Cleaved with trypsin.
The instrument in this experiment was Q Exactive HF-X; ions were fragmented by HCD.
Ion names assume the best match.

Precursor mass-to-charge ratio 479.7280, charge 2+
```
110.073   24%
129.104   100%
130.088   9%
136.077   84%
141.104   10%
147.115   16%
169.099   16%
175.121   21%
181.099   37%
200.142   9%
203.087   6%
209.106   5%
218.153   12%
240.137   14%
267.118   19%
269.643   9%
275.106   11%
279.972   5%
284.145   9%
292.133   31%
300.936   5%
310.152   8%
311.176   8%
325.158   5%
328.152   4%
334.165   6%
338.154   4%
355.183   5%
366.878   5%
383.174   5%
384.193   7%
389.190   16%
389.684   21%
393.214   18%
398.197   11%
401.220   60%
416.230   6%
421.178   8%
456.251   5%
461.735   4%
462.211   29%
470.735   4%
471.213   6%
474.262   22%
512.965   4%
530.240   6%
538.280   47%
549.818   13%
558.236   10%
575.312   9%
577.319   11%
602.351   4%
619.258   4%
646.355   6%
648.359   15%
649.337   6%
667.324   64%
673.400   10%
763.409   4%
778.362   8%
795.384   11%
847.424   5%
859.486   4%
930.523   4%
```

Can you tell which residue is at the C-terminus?
Arginine, R.

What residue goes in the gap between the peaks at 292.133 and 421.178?
Observed 129.045, residue mass 129.043, matched to glutamate (E).

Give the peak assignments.
175.12 → y1 +R
401.22 → y3 +PE
538.28 → y4 +H
269.64 → y4²⁺
667.32 → y5 +E
334.17 → y5²⁺
795.38 → y6 +Q
398.20 → y6²⁺
292.13 → b2 +YQ
421.18 → b3 +E
558.24 → b4 +H
328.15 → b5²⁺ +P
384.19 → y3-NH3
325.16 → y5-H2O²⁺
778.36 → y6-NH3
389.19 → y6-H2O²⁺
389.68 → y6-NH3²⁺
275.11 → b2-NH3
530.24 → a4
471.21 → prec-NH3²⁺
110.07 → immonium H
136.08 → immonium Y

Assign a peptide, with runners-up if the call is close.
YQEHPER
Certainty: fairly confident, 95%

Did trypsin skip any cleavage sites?
None were missed.

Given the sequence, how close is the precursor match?
The expected m/z is 479.7225, making the error +11.5 ppm.

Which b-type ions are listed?
b2, b3, b4 and b5.